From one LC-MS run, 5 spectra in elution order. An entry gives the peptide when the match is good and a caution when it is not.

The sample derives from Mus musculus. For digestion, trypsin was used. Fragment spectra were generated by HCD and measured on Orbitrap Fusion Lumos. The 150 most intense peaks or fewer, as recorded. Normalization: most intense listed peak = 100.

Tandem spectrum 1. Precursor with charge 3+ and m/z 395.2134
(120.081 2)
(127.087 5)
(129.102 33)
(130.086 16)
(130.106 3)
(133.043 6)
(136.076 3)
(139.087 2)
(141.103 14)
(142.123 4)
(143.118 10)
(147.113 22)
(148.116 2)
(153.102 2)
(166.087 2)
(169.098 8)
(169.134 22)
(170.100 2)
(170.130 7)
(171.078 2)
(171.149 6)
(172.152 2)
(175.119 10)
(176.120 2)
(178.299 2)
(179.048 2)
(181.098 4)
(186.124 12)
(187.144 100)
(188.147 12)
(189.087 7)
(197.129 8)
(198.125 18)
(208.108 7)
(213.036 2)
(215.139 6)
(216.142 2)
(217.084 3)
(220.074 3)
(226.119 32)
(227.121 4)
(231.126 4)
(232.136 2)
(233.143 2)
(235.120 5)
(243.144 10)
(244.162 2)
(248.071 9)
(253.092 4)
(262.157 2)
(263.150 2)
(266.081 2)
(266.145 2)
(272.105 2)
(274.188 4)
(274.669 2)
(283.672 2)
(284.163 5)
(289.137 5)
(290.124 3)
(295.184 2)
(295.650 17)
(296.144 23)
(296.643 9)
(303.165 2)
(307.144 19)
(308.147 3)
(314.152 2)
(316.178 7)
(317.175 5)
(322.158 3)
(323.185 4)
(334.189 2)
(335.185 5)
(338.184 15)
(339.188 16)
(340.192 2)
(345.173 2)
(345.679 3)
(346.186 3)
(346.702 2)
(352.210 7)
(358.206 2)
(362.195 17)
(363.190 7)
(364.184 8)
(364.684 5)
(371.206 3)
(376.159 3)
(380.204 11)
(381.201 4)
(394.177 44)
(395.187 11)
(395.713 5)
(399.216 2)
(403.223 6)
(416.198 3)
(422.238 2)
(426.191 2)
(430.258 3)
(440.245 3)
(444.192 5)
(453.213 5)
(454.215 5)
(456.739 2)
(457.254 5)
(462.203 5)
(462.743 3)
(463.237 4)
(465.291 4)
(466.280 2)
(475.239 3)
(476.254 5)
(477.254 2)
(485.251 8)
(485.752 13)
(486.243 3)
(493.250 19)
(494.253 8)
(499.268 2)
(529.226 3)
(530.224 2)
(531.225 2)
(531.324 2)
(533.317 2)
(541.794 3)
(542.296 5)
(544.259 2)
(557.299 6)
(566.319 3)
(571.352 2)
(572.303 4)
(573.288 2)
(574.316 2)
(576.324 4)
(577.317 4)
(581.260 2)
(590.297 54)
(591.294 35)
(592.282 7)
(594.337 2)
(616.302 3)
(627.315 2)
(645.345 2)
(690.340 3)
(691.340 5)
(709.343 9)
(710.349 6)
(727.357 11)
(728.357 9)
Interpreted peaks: 147.113: y1 +K, 307.144: y2 +C(cam), 493.250: y4 +VS, 590.297: y5 +P, 295.650: y5++, 727.357: y6 +H, 364.184: y6++, 456.739: y7++ +K(cam), 485.251: y8++ +G, 541.794: y9++ +L, 215.139: b2 +TL, 594.337: b5 +GK(cam)H, 129.102: y1-H2O, 130.086: y1-NH3, 475.239: y4-H2O, 709.343: y6-H2O, 197.129: b2-H2O, 576.324: b5-H2O, 577.317: b5-NH3, 187.144: a2, 284.163: int PVS, 334.189: int HPV, 380.204: int GK(cam)H, 444.192: int PVSC(cam), 477.254: int GK(cam)HP, 133.043: immonium C(cam), 130.106: y1-H2O M+1, 148.116: y1 M+1, 188.147: a2 M+1, 216.142: b2 M+1, 308.147: y2 M+1, 364.684: y6++ M+1, 494.253: y4 M+1, 542.296: y9++ M+1, 710.349: y6-H2O M+1, 728.357: y6 M+1
Ranked matches:
  TLGK(cam)HPVSC(cam)K: likely, 75%

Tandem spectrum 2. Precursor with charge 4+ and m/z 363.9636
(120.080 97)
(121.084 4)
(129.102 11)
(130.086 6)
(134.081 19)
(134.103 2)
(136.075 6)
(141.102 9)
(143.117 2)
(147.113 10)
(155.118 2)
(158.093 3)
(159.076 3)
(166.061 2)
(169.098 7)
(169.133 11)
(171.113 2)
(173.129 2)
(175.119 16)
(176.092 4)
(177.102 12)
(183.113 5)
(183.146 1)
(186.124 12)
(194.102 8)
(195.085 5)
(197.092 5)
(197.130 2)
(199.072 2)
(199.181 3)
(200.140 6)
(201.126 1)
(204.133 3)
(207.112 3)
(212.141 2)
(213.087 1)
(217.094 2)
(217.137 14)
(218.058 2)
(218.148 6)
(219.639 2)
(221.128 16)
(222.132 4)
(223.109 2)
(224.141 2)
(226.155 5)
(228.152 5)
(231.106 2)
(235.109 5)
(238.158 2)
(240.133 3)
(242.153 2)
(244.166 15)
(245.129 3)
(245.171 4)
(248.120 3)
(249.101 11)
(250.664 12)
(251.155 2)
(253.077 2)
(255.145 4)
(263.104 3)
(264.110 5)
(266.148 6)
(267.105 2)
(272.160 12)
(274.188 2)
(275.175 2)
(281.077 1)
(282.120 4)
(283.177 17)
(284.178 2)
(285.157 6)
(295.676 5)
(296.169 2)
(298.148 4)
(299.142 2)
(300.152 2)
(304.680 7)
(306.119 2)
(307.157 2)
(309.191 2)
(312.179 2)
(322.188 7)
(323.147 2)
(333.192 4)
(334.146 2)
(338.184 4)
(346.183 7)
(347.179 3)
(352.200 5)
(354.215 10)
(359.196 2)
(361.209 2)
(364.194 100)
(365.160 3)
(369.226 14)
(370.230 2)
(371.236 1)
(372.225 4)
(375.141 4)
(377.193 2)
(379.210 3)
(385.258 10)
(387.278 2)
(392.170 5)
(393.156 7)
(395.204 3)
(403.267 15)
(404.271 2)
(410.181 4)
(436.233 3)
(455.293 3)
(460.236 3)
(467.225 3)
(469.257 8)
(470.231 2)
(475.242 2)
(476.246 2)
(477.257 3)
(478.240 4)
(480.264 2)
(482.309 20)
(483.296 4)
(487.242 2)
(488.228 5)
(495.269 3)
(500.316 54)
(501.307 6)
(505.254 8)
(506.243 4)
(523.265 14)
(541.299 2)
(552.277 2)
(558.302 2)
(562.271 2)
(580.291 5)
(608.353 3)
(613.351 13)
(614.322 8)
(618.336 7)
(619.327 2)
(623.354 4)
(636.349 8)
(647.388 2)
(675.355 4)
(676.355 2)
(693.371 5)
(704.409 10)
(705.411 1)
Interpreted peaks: 147.113: y1 +K, 218.148: y2 +A, 403.267: y3 +K(cam), 500.316: y4 +P, 250.664: y4++, 647.388: y5 +F, 704.409: y6 +G, 242.153: b2 +LQ, 379.210: b3 +H, 436.233: b4 +G, 523.265: b5 +S, 636.349: b6 +I, 477.257: b9++ +LGF, 618.336: b11++ +PK(cam), 129.102: y1-H2O, 130.086: y1-NH3, 200.140: y2-H2O, 201.126: y2-NH3, 385.258: y3-H2O, 482.309: y4-H2O, 483.296: y4-NH3, 224.141: b2-H2O, 505.254: b5-H2O, 506.243: b5-NH3, 619.327: b6-NH3, 495.269: a5, 608.353: a6, 264.110: int HGS-H2O, 282.120: int HGS, 323.147: int QHG, 354.215: int PK(cam)A, 395.204: int HGSI, 410.181: int QHGS, 120.080: immonium F, 121.084: immonium F M+1, 404.271: y3 M+1, 705.411: y6 M+1
Ranked matches:
  LQHGSILGFPK(cam)AK: very likely, 90%
Backbone bonds with an ion: 11 of 12
Stretches of unproven order: L1-Q2

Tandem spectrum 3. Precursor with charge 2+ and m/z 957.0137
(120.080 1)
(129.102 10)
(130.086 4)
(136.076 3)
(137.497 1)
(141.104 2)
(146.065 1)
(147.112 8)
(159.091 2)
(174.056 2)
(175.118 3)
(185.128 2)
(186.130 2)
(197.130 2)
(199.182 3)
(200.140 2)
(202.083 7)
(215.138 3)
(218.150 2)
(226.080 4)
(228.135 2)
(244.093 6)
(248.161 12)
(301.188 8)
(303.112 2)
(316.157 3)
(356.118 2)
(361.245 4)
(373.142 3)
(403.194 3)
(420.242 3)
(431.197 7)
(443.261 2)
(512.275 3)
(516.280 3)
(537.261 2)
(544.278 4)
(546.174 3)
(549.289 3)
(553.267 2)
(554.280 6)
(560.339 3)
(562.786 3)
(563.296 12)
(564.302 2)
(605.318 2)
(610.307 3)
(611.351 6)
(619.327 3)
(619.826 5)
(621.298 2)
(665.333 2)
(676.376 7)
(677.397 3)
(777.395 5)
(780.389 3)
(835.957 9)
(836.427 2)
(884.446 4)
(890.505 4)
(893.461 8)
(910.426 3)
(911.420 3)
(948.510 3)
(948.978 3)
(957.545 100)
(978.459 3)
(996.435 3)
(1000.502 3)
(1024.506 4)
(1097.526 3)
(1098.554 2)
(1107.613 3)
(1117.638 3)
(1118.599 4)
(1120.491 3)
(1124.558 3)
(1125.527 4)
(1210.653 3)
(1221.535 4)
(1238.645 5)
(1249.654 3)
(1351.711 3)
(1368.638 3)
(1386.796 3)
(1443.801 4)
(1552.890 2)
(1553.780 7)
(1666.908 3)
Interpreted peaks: 147.112: y1 +K, 248.161: y2 +T, 361.245: y3 +I, 563.296: y5 +SD, 676.376: y6 +L, 890.505: y8 +TL, 1117.638: y10 +NI, 665.333: b7, 910.426: b9 +MN, 1124.558: b11 +IT, 562.786: b11++, 619.327: b12++ +L, 129.102: y1-H2O, 130.086: y1-NH3, 884.446: y17-NH3++, 610.307: b12-H2O++, 948.510: p-NH3++, 228.135: int GGL, 564.302: y5 M+1, 619.826: b12++ M+1
Ranked matches:
  KN(deam)GGLGHMNITLLSDITK: very likely, 90%
Backbone bonds with an ion: 10 of 17
Stretches of unproven order: K1-H7, S14-D15

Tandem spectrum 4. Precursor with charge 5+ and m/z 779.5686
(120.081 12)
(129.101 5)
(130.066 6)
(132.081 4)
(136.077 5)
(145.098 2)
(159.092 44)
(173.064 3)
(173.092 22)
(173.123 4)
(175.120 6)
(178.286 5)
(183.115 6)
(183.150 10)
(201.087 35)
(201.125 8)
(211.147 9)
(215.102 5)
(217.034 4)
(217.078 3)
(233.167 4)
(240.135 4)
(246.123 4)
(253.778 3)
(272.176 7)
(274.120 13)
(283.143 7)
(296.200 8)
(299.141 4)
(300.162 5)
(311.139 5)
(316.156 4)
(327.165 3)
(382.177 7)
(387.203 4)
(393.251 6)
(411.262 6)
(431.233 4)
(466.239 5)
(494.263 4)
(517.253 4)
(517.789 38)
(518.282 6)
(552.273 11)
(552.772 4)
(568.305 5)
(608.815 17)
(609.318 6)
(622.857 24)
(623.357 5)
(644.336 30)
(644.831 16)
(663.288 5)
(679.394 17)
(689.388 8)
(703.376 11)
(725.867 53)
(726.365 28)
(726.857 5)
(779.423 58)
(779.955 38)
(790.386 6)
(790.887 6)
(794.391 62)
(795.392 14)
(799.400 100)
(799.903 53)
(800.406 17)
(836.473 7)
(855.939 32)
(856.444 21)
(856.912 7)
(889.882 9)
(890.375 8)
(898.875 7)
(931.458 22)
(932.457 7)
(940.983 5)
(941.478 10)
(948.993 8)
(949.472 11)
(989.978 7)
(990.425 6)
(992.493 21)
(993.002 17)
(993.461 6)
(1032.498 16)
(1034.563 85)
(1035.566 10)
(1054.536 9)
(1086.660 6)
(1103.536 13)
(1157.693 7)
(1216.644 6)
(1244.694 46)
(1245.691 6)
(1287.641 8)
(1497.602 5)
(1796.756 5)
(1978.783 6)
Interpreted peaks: 175.120: y1 +R, 431.233: y3 +QQ, 568.305: y4 +H, 794.391: y6 +PE, 931.458: y7 +H, 466.239: y7++, 1032.498: y8 +T, 1103.536: y9 +A, 552.273: y9++, 608.815: y10++ +L, 1287.641: y11 +A, 644.336: y11++, 725.867: y12++ +Y, 799.400: y13++ +F, 855.939: y14++ +I, 948.993: y15++ +W, 992.493: y16++ +S, 201.087: b2 +AE, 663.288: b6, 1796.756: b17, 898.875: b17++, 790.386: y13-H2O++, 889.882: b17-H2O++, 173.092: a2, 183.115: int IS-H2O, 201.125: int IS, 215.102: int VD, 246.123: int SW-CO, 274.120: int SW, 283.143: int FY-CO, 311.139: int FY, 382.177: int FYA, 387.203: int ISW, 120.081: immonium F, 136.077: immonium Y, 159.092: immonium W, 552.772: y9++ M+1, 609.318: y10++ M+1, 644.831: y11++ M+1, 726.365: y12++ M+1, 790.887: y13-H2O++ M+1, 795.392: y6 M+1, 799.903: y13++ M+1, 800.406: y13++ M+2, 856.444: y14++ M+1, 932.457: y7 M+1, 993.002: y16++ M+1
Ranked matches:
  AEVDTFMFEGHDTTASGISWIFYALATHPEHQQR isolated at M+1: near certain, 99%
Backbone bonds with an ion: 17 of 33
Stretches of unproven order: A1-E2, V3-F6, M7-G17, P29-E30

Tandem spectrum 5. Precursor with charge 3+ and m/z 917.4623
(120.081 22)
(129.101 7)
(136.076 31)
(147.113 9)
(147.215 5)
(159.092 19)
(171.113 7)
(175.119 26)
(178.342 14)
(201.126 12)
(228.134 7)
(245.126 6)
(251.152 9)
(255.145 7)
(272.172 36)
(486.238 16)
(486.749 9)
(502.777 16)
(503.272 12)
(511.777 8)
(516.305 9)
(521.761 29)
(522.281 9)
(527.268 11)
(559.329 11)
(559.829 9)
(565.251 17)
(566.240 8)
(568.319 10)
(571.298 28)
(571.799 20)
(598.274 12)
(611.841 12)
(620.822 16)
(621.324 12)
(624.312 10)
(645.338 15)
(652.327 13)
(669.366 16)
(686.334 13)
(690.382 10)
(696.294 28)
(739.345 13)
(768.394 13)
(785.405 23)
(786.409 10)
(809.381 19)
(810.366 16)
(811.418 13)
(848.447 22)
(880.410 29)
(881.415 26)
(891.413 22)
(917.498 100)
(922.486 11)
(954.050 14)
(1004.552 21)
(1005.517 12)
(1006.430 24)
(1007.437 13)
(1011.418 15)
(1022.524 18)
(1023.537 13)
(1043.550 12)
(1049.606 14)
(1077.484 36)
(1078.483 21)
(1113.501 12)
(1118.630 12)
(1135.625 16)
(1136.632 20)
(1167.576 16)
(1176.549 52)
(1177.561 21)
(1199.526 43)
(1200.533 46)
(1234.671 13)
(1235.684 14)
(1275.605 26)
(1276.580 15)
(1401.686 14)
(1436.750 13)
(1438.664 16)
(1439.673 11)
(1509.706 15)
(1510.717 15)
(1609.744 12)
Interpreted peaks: 175.119: y1 +R, 272.172: y2 +P, 516.305: y4 +ML, 645.338: y5 +E, 891.413: y7 +MD, 1006.430: y8 +D, 1077.484: y9 +A, 1176.549: y10 +V, 1275.605: y11 +V, 1438.664: y12 +Y, 1509.706: y13 +A, 686.334: b7, 785.405: b8 +V, 255.145: y2-NH3, 598.274: b6-NH3, 136.076: immonium Y, 159.092: immonium W, 786.409: b8 M+1, 1007.437: y8 M+1, 1078.483: y9 M+1, 1177.561: y10 M+1, 1439.673: y12 M+1, 1510.717: y13 M+1
Ranked matches:
  QMNVAAAVWAVVAYVVADMDEMLPR isolated at M+1: very likely, 90%
Backbone bonds with an ion: 13 of 24
Stretches of unproven order: Q1-A7, W9-V12, M19-D20, M22-L23